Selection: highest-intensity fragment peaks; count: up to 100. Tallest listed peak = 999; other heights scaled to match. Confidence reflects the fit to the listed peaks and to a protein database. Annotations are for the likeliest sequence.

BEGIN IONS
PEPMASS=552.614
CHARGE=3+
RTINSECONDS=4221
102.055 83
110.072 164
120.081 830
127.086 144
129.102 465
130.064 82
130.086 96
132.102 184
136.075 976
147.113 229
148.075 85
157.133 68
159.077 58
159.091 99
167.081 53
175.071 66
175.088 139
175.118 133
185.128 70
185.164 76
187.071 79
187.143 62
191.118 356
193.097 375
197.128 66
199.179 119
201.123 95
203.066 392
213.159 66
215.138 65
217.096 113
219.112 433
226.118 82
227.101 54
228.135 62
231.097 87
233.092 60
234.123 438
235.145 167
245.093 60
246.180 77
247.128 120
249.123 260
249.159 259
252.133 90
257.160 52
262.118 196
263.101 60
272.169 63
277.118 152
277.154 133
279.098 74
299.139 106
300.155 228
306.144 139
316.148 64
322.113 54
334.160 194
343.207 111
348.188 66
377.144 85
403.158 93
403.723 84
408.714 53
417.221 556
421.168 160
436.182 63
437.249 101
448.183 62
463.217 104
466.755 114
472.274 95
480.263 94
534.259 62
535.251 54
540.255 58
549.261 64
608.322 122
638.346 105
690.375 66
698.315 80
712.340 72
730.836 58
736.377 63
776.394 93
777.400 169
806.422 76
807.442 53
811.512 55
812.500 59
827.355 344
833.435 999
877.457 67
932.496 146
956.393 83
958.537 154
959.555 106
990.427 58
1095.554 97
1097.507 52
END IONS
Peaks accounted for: 175.118 y1 +R, 343.207 y3 +PA, 480.263 y4 +H, 608.322 y5 +Q, 736.377 y6 +Q, 833.435 y7 +P, 417.221 y7²⁺, 932.496 y8 +V, 466.755 y8²⁺, 262.118 b2 +NF, 377.144 b3 +D, 448.183 b4 +A, 245.093 b2-NH3, 234.123 a2, 300.155 internal-DAL, 348.188 internal-ALY, 463.217 internal-DALY, 110.072 Imm-H, 120.081 Imm-F, 136.075 Imm-Y
Assignment: NFDALYVPQQHPAR
Confidence: high, 99%
Chemical formula: C75H110N22O21
Calculated mass: 1654.8216 Da
Residues whose order the peaks leave open: N1-F2, L5-Y6, P12-A13

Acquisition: Digest: trypsin. MS2 fragmentation method: HCD.